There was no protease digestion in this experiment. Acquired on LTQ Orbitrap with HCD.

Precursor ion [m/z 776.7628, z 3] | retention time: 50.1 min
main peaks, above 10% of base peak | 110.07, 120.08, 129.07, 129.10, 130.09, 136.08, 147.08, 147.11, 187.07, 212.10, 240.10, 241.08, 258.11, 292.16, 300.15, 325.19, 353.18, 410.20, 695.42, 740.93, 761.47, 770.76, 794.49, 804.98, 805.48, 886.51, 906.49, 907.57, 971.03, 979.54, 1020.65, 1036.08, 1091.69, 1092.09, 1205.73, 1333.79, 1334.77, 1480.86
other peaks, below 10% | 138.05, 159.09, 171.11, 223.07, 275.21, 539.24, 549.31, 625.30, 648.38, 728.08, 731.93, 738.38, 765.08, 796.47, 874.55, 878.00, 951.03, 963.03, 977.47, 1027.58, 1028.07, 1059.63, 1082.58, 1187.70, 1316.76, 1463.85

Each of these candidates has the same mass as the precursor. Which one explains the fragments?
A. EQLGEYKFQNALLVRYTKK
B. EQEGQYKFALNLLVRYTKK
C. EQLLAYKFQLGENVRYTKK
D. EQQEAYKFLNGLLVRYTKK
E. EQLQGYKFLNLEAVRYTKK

The answer is EQLGEYKFQNALLVRYTKK, option A. How many b and y ions match? 17 for A, 8 for B, 7 for C, 8 for D and 9 for E.

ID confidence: 99%
Assigned peaks:
- 129.10: y1-H2O
- 240.10: b2-H2O
- 258.11: b2
- 979.54: y16^2+
- 1036.08: y17^2+
- 907.57: y7
- 136.08: Imm-Y
- 1020.65: y8
- 794.49: y6
- 1205.73: y10
- 1480.86: y12
- 147.11: y1
- 353.18: b3-H2O
- 292.16: YK internal
- 886.51: y14^2+
- 130.09: y1-NH3
- 120.08: Imm-F
- 1333.79: y11
- 770.76: parent-H2O^3+
- 300.15: LGE internal
- 695.42: y5
- 971.03: y16-NH3^2+
- 740.93: y12^2+
- 805.48: y13^2+ isotope
- 241.08: b2-NH3
- 410.20: b4-H2O
- 804.98: y13^2+
- 1091.69: y9
- 187.07: GE internal
- 539.24: b5-H2O
- 951.03: y15^2+
- 275.21: y2
- 1027.58: y17-NH3^2+
- 878.00: y14-NH3^2+
- 977.47: b8-H2O
- 1082.58: b18-H2O^2+
- 731.93: y12-H2O^2+
- 796.47: y13-NH3^2+
- 171.11: LG internal
- 549.31: RYTK internal
- 1316.76: y11-NH3